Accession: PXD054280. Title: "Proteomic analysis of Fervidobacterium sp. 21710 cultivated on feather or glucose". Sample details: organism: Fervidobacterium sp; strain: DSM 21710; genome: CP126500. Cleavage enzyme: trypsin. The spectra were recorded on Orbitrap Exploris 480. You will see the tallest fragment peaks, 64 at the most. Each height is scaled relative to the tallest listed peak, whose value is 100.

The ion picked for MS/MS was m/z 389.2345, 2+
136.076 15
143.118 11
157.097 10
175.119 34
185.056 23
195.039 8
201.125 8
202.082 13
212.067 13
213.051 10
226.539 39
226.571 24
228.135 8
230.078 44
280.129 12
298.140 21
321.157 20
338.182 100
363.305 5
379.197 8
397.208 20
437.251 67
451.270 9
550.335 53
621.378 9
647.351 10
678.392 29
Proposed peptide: VGAVIYR (99%)
PTMs: none | Chemical formula: C36H60N10O9 | Precursor mass error: -0.0 ppm | Share of listed intensity explained: 46% | Bonds covered: 6 of 6 | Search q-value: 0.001 | Order not shown by the fragments: none
Annotated peaks:
mz,ion
136.076,Imm-Y
157.097,b2
175.119,y1
228.135,b3
321.157,y2-NH3
338.182,y2
451.270,y3
550.335,y4
621.378,y5
678.392,y6